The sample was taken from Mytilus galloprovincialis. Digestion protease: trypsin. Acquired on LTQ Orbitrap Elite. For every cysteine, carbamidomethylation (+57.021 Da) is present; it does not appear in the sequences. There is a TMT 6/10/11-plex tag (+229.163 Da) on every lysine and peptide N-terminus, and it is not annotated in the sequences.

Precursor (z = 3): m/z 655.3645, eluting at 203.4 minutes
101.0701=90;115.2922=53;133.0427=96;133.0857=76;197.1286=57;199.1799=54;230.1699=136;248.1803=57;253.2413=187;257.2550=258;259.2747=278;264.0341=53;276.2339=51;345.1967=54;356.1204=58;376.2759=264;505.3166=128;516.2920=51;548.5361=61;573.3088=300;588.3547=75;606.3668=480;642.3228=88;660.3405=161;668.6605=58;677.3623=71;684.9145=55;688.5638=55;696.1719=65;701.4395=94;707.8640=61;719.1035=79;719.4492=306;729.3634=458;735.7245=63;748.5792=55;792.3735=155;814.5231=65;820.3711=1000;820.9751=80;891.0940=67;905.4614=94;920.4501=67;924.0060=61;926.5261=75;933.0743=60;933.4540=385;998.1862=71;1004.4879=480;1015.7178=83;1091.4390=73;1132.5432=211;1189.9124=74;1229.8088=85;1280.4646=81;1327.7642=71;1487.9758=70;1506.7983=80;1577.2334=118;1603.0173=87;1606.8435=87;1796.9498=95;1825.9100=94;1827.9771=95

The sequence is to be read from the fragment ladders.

Since the precursor at m/z 655.3645 has charge 3+, its neutral mass is 1963.072 Da.

y ions read from the C-terminal end; the starting point is water plus a proton (19.018):
y1 376.2759: +357.2581 = K(+229.16)
y2 505.3166: +129.0407 = E
y3 606.3668: +101.0502 = T
y4 719.4492: +113.0824 = L/I
y? 1506.7983: +787.3491 = a gap (residues unknown)
From the final y ion to the whole peptide (MH+): 457.28 = a mass that would fit D + L/I, or E + V, after taking off the terminal +229.16

In the b series, reading runs from the N-terminus and begins at a proton (1.007):
b1 345.1967: +344.1894 = D with the terminal +229.16
b3 573.3088: +228.1121 = a mass that would fit D + L/I, or E + V, or M + P
b4 660.3405: +87.0317 = S
b5 820.3711: +160.0306 = C(+57.02)
b6 933.4540: +113.0829 = L/I
b7 1004.4879: +71.0339 = A
b8 1132.5432: +128.0553 = Q

Between the cleavages of b 345.1967 and y 1506.7983, by the precursor mass: 113.09 = L/I
Between the cleavages of b 573.3088 and y 1506.7983, by the precursor mass: 115.02 = D
Between the cleavages of b 1132.5432 and y 719.4492, by the precursor mass: 113.09 = L/I

The match is DLDSCLAQLLTEK (calculated mass 1963.070 Da). Caveat: nothing in these steps tells L from I.

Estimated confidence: very strong, 99%
Assignments: y1 (376.2759) | y2 (505.3166) | y3 (606.3668) | y4 (719.4492) | y11 (1506.7983) | b1 (345.1967) | b3 (573.3088) | b4 (660.3405) | b5 (820.3711) | b6 (933.4540) | b7 (1004.4879) | b8 (1132.5432) | y3-H2O (588.3547) | y4-H2O (701.4395) | y5-H2O (814.5231) | b4-H2O (642.3228) | a5 (792.3735) | a6 (905.4614) | Imm-Q (101.0701) | Imm-C(cam) (133.0427) | intact tag (230.1699)